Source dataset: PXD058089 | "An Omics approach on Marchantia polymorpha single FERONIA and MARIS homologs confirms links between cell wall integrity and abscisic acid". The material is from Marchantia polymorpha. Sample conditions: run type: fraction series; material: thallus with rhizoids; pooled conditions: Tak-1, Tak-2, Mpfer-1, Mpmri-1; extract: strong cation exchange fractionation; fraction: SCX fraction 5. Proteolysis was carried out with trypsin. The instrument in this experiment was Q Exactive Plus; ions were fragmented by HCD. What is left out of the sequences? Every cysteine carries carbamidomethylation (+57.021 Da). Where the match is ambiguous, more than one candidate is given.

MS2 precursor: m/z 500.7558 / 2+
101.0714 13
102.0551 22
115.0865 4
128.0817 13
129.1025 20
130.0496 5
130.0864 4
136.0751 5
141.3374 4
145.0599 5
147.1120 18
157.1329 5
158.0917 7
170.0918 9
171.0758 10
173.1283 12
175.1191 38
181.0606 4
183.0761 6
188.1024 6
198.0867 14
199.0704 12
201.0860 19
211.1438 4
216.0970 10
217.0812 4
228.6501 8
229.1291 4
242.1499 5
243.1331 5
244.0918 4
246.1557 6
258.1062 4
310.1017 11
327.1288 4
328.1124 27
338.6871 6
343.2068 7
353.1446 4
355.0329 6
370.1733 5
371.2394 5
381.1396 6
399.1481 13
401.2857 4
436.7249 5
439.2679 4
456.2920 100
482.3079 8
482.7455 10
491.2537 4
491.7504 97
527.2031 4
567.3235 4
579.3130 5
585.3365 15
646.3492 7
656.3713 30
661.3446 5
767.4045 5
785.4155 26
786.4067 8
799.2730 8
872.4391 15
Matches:
#1 QSEAEPLAR | 99%
Molecular formula: C41H69N13O16
Calculated monoisotopic mass: 999.4985 Da
Mass error: -1.5 ppm
Explained intensity: 68%
Observed mass: 999.497 Da
Fragment assignments: a1+ at 101.0714; immonium E at 102.0551; y1-NH3+ at 158.0917; y1+ at 175.1191; internal EA-H2O at 183.0761; a2+ at 188.1024; b2-H2O+ at 198.0867; b2-NH3+ at 199.0704; internal EA at 201.0860; internal PL at 211.1438; b2+ at 216.0970; internal SE at 217.0812; y4++ at 228.6501; y2-NH3+ at 229.1291; y2+ at 246.1557; b3-H2O+ at 327.1288; b3-NH3+ at 328.1124; b4-NH3+ at 399.1481; y8++ at 436.7249; y4-NH3+ at 439.2679; y4+ at 456.2920; parent-H2O++ at 491.7504; b5-H2O+ at 527.2031; y5-H2O+ at 567.3235; y5+ at 585.3365; y6+ at 656.3713; y7-H2O+ at 767.4045; y7+ at 785.4155; y8+ at 872.4391